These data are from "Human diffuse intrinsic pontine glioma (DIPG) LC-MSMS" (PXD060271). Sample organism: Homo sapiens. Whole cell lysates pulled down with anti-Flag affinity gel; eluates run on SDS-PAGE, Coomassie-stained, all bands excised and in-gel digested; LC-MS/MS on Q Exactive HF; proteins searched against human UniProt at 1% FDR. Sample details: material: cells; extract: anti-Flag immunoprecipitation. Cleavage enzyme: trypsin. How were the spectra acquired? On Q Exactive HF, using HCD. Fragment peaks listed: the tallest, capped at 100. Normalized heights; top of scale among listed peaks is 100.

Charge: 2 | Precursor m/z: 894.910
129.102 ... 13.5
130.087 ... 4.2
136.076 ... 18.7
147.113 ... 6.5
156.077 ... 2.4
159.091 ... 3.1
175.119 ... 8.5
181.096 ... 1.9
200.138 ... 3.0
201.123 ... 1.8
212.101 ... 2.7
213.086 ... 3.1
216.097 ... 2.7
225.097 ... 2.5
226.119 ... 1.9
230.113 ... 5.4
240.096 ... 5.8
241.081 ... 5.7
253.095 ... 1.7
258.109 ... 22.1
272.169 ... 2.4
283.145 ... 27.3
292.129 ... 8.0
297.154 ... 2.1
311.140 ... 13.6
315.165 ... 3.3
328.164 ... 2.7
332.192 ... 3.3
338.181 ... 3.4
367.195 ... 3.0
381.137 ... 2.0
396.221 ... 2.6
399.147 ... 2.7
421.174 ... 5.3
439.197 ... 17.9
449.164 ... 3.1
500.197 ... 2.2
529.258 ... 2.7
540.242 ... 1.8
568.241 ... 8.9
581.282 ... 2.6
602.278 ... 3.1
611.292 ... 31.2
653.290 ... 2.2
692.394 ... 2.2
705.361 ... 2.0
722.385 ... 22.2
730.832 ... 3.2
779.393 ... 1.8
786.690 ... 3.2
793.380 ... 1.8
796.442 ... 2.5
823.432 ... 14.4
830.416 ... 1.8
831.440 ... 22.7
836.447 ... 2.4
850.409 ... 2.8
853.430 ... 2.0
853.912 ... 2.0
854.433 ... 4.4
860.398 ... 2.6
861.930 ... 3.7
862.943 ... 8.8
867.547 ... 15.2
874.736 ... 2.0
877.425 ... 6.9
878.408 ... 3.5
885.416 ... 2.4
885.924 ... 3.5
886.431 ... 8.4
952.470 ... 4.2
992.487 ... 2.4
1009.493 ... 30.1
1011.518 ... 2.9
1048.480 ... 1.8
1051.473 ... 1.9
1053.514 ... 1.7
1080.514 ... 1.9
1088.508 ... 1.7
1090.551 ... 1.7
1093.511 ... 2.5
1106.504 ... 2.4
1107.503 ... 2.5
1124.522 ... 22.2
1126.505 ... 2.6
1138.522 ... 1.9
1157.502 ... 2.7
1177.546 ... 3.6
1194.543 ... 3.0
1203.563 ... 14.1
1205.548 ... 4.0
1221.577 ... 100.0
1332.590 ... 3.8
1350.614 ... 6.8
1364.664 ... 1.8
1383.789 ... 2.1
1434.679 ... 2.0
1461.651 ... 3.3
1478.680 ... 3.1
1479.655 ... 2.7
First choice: FYQEPN[Deamidated]GETPSSLYR - 99%
Mods: deamidation on N6; Formula: C80H113N19O28; Calculated mass: 1787.8002 Da; Intensity explained: 63%; Source protein: THO complex subunit 2 (THOC2, Q8NI27); Position in protein: 254-268
Fragment assignments:
1221.577 → y11+
611.292 → y11++
1009.493 → y9+
283.145 → a2+
722.385 → y6+
1124.522 → y10+
258.109 → int QE
136.076 → imm(Y)
439.197 → b3+
823.432 → y7+
1203.563 → y11-H2O+
311.140 → b2+
568.241 → b4+
175.119 → y1+
292.129 → int YQ
1350.614 → y12+
240.096 → int QE-H2O
230.113 → int QE-CO
421.174 → int YQE
952.470 → y8+
338.181 → y2+
1461.651 → y13-NH3+
730.832 → y13-H2O++
213.086 → int PN[Deamidated]
1478.680 → y13+
1107.503 → y10-NH3+
1106.504 → y10-H2O+
500.197 → int PN[Deamidated]GET
705.361 → y6-NH3+
201.123 → int SL
540.242 → a4+